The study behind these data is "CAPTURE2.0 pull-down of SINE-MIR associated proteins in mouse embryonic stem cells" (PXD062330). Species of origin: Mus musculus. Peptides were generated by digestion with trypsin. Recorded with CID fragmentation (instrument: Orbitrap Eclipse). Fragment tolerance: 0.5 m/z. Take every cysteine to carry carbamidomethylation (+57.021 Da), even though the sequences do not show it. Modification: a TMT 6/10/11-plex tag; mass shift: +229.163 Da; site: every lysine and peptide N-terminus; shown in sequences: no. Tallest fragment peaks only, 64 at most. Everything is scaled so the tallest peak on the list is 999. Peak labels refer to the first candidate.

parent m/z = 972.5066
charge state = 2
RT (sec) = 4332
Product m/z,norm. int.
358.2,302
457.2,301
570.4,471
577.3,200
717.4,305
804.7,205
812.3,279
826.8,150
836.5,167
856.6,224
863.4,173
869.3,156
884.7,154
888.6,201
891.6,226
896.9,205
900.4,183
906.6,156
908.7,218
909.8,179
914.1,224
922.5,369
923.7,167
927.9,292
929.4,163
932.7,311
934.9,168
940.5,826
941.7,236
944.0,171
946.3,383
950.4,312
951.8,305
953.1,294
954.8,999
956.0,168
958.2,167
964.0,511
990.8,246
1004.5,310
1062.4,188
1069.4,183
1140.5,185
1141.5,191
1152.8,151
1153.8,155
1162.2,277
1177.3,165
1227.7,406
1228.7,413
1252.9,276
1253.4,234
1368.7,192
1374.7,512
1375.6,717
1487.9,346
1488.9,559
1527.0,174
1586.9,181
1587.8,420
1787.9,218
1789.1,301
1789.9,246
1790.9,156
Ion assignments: 812.3: y6; 940.5: y7 +Q; 1069.4: y8 +E; 1140.5: y9 +A; 1227.7: y10 +S; 1374.7: y11 +F; 1487.9: y12 +I; 1586.9: y13 +V; 358.2: b1 +Q; 457.2: b2 +V; 570.4: b3 +I; 717.4: b4 +F; 804.7: b5 +S; 1004.5: b7 +AE; 1368.7: a10; 964.0: parent-H2O^2; 941.7: y7 isotope
Best hit: QVIFSAEQTYELMR (prob. 99%)
PTMs: only the fixed ones | Intensity explained: 32% | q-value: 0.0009 | Protein match: Nuclear pore complex protein Nup85 (Nup85, Q8R480) | Protein positions: 589-602 | Order not fixed by the main ion series: T9-R14